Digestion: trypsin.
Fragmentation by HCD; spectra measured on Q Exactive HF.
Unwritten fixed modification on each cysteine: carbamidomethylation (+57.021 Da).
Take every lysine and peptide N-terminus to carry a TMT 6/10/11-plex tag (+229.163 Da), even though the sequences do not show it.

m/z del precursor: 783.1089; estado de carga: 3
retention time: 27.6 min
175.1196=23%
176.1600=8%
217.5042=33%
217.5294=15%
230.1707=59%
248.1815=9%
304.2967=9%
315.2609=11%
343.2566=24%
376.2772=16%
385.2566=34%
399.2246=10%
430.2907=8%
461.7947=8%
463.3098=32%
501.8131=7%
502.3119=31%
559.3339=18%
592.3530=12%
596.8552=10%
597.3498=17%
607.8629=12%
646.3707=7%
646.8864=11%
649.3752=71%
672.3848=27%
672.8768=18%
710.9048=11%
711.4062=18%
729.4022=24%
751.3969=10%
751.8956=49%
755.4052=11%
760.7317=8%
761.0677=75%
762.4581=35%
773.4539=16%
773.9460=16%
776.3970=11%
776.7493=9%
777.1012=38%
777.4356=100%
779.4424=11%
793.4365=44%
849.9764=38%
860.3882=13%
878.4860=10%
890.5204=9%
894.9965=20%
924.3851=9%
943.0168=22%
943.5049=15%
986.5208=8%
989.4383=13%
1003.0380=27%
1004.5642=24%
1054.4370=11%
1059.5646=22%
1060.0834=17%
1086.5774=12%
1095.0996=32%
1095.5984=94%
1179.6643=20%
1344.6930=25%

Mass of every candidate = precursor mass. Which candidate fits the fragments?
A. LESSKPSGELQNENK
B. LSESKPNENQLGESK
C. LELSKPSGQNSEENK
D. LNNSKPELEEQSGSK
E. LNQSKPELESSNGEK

Pick B, LSESKPNENQLGESK. Compare the matched b and y ions: 9 for A, 23 for B, 4 for C, 6 for D and 5 for E.

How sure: 0.99
Peaks accounted for: y1 (376.2772); y2 (463.3098); y3 (592.3530); y4 (649.3752); y5 (762.4581); y6 (890.5204); y7 (1004.5642); y10 (1344.6930); y12++ (894.9965); y14++ (1003.0380); b1 (343.2566); b2 (430.2907); b3 (559.3339); b4 (646.3707); b5++ (502.3119); b7++ (607.8629); b8++ (672.3848); b9++ (729.4022); b10++ (793.4365); b11++ (849.9764); b12++ (878.4860); b13++ (943.0168); b14++ (986.5208); a1 (315.2609); parent-H2O+++ (777.1012); parent-NH3+++ (777.4356); intact tag (230.1707)